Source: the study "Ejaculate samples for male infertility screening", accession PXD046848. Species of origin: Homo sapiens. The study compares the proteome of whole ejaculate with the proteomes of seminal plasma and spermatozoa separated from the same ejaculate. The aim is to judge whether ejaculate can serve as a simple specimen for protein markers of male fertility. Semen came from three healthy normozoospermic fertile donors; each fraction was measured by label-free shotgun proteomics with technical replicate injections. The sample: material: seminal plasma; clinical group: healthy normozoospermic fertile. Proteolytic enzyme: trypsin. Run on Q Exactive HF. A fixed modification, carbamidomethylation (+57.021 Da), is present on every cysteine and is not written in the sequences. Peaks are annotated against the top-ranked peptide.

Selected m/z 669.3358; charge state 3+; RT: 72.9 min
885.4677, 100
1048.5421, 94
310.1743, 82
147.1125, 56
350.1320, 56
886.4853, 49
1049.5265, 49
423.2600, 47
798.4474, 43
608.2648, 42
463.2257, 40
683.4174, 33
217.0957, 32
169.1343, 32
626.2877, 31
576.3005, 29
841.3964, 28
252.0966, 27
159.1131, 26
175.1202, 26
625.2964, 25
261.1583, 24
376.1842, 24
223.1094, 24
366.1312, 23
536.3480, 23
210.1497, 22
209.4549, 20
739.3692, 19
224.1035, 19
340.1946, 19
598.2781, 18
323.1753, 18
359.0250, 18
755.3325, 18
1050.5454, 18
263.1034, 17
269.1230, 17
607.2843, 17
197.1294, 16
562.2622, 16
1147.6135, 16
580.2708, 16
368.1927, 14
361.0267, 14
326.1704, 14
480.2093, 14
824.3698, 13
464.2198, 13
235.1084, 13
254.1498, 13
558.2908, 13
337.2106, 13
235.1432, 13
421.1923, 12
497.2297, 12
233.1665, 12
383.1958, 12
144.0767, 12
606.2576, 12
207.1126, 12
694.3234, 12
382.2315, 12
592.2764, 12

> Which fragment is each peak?
y1 +K (147.1125), y2 +Y (310.1743), y3 +L (423.2600), y4 +L (536.3480), y5 +F (683.4174), y6 +D (798.4474), y7 +S (885.4677), y8 +Y (1048.5421), y9 +V (1147.6135), b3 +NGP (269.1230), b4 +V (368.1927), b5 +E (497.2297), b7 +GA (625.2964), b3-NH3 (252.0966), b5-NH3 (480.2093), b7-H2O (607.2843), b7-NH3 (608.2648), b8-NH3 (755.3325), b9-H2O (841.3964), a2 (144.0767), PV-CO internal (169.1343), PV internal (197.1294), FS-CO internal (207.1126), FS-H2O internal (217.0957), FL-CO internal (233.1665), FS internal (235.1084), GPV internal (254.1498), FL internal (261.1583), DF internal (263.1034), PVE internal (326.1704), SDF internal (350.1320), YSD internal (366.1312), DFL internal (376.1842)

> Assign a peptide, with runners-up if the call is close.
NGPVEGAFSVYSDFLLYK [99%]

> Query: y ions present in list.
y1, y2, y3, y4, y5, y6, y7, y8 and y9.

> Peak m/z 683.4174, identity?
m/z 683.4174 = y5; the last 5 residues (FLLYK), charge 1+.